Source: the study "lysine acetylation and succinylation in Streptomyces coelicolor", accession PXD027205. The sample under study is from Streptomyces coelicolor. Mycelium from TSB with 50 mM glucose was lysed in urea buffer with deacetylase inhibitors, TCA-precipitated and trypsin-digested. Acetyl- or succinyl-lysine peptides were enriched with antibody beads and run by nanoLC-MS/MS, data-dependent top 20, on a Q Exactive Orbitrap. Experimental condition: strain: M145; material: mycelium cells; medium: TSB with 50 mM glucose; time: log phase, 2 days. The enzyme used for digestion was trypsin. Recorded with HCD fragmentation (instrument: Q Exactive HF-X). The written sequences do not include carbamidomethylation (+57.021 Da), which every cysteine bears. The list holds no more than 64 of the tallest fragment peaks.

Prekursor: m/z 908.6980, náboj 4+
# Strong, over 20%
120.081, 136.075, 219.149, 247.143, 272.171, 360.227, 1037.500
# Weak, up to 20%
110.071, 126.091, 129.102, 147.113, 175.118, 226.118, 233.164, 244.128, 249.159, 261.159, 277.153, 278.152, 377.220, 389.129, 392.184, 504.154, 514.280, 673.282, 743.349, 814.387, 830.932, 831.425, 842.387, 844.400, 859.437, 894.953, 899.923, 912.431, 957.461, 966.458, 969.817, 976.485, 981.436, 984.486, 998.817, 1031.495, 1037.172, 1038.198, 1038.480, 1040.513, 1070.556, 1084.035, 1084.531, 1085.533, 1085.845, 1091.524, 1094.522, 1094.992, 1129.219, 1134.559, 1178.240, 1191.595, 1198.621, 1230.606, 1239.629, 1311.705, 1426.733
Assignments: 147.11 -> y1, 278.15 -> y2, 377.22 -> y3, 514.28 -> y4, 743.35 -> y7, 814.39 -> y8, 984.49 -> y9, 1085.53 -> y10, 1198.62 -> y11, 1311.71 -> y12, 1426.73 -> y13, 830.93 -> y15^2, 859.44 -> y16^2, 894.95 -> y17^2, 976.49 -> y18^2, 1040.51 -> y20^2, 1084.04 -> y21^2, 1134.56 -> y22^2, 1239.63 -> y24^2, 969.82 -> y28^3, 998.82 -> y29^3, 1037.17 -> y30^3, 1091.52 -> y31^3, 1129.22 -> y32^3, 1178.24 -> y33^3, 247.14 -> b2, 360.23 -> b3, 1085.85 -> b31^3, 129.10 -> y1-H2O, 1031.50 -> y20-H2O^2, 1230.61 -> y24-H2O^2, 1094.52 -> b21-H2O^2, 219.15 -> a2, 226.12 -> internal AGP, 233.16 -> internal FL-CO, 244.13 -> internal DK, 249.16 -> internal LY-CO, 261.16 -> internal FL, 277.15 -> internal LY, 389.13 -> internal DSGE, 110.07 -> Imm-H, 120.08 -> Imm-F, 126.09 -> Imm-K(ac)-NH3, 136.08 -> Imm-Y, 1037.50 -> y30^3 isotope, 1084.53 -> y21^2 isotope
Putative peptide: VFLYDSGEDKPLTSGAYAGPHDIITK(+42.01)AGGDHVMK - high
Modifications: acetylation on K26
Calculated mass: 3630.7664 Da
Precursor error: -1.0 ppm
Bonds covered: 25 of 33
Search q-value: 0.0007
From protein: Iron transport lipoprotein (SCO7218, Q9K467)
Protein positions: 226-259
Taxon: Streptomyces coelicolor
Order taken from the database: G7-K10, P11-L12, G15-A16, P20-H21, G28-D30